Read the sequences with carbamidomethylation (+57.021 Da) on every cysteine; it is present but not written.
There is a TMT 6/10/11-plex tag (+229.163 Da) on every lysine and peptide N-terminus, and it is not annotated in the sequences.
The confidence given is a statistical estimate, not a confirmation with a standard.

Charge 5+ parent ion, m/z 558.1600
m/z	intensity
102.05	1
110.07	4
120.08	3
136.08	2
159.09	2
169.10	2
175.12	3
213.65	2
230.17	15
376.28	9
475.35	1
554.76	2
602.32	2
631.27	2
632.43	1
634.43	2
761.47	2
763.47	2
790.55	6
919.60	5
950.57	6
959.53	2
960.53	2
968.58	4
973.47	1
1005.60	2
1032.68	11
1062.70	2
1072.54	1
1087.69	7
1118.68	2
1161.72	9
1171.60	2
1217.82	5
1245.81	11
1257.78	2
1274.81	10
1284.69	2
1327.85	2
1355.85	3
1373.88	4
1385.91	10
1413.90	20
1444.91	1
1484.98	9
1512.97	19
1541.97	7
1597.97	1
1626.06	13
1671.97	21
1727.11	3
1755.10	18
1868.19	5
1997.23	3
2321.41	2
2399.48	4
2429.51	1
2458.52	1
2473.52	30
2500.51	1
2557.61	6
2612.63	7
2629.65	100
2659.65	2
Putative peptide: ATKKEPAVLELEGKK 99%
Modifications: only the fixed ones; Elemental formula: C113[13C]20H229N24[15N]5O33; Monoisotopic mass: 2785.7655 Da; Precursor error: -0.7 ppm; Bonds covered: 9 of 14; Taxon: Homo sapiens; Measured neutral mass: 2785.764 Da; Residues whose order the peaks leave open: A1-E5, G13-K14
Assignments: 1413.90 b7 | 1512.97 b8 | 1755.10 b10 | 230.17 tag ion | 1626.06 b9 | 1245.81 b5 | 1032.68 y5 | 1274.81 y7 | 1385.91 a7 | 1161.72 y6 | 1484.98 a8 | 376.28 y1 | 1541.97 y10 | 790.55 y3 | 1217.82 a5 | 1868.19 b11 | 919.60 y4 | 1373.88 y8 | 1997.23 b12 | 1727.11 a10 | 1257.78 y7-NH3 | 554.76 precursor-NH3^5 | 102.05 E immonium | 1444.91 y9

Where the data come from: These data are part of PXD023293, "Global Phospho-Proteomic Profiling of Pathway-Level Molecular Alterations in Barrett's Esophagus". The sample derives from Homo sapiens. Recorded for this sample: material: esophageal biopsy; multiplexed: Barrett's esophagus, paired adjacent normal and non-Barrett's control biopsies. The protein sample was treated with trypsin for digestion. Instrument of acquisition: Q Exactive HF-X. These are deconvoluted peaks, so an ion of higher charge, the precursor included, can appear at its 1+ m/z.